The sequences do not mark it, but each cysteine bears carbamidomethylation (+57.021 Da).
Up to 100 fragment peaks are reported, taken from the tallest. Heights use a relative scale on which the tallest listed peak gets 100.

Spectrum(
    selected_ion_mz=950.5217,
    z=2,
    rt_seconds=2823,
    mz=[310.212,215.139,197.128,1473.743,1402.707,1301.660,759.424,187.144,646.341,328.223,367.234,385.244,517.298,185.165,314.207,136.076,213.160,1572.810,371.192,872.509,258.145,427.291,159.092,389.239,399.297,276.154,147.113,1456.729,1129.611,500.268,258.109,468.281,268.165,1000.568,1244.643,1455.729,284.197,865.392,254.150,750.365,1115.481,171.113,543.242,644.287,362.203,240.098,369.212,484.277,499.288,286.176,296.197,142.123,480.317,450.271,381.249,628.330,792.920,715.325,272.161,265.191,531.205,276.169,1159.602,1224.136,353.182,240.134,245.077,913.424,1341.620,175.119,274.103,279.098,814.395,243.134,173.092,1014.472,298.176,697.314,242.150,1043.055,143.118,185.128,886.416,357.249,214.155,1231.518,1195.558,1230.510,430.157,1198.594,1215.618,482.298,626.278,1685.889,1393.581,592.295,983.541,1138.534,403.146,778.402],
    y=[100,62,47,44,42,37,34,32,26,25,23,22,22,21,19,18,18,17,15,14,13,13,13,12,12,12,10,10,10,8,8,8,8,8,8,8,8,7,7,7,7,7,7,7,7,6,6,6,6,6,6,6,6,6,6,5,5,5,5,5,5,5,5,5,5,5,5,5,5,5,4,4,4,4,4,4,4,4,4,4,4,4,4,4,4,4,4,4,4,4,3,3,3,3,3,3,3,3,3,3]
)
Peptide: ITIVATGDEQILEQIEK
Est. probability: 0.99
Modifications: none
Monoisotopic mass: 1899.0201 Da
Precursor error: +4.6 ppm
Share of listed intensity explained: 76%
Cleavages seen: 15 of 16
Source protein: Acetolactate synthase small subunit (ilvN, C7GFH2)
Residues whose order the peaks leave open: I1-T2
Assigned peaks:
147.113	y1
276.154	y2
389.239	y3
517.298	y4
646.341	y5
759.424	y6
872.509	y7
1000.568	y8
1129.611	y9
1244.643	y10
1301.660	y11
1402.707	y12
1473.743	y13
1572.810	y14
1685.889	y15
215.139	b2
328.223	b3
427.291	b4
258.145	y2-H2O
499.288	y4-H2O
500.268	y4-NH3
628.330	y5-H2O
983.541	y8-NH3
1455.729	y13-H2O
1456.729	y13-NH3
778.402	y14-NH3 2+
197.128	b2-H2O
310.212	b3-H2O
480.317	b5-H2O
187.144	a2
399.297	a4
143.118	VA-CO internal
171.113	VA internal
173.092	AT internal
185.165	IV-CO internal
213.160	IV internal
214.155	QI-CO internal
240.098	EQ-H2O internal
242.150	QI internal
243.134	LE internal
245.077	DE internal
254.150	VAT-H2O internal
258.109	EQ internal
272.161	VAT internal
274.103	TGD internal
284.197	IVA internal
296.197	TIV-H2O internal
314.207	TIV internal
353.182	EQI-H2O internal
371.192	EQI internal
385.244	TIVA internal
403.146	TGDE internal
430.157	GDEQ internal
484.277	EQIL internal

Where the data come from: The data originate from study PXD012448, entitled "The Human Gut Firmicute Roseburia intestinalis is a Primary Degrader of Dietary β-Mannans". The origin of the sample is Roseburia intestinalis L1-82. Recorded for this sample: strain: L1-82; genome: PRJNA30005; medium: YCFA with 0.5% acetylated galactoglucomannan; time: mid-exponential phase. The digesting enzyme was trypsin. The measurements used Q Exactive as the mass spectrometer and HCD for fragmentation.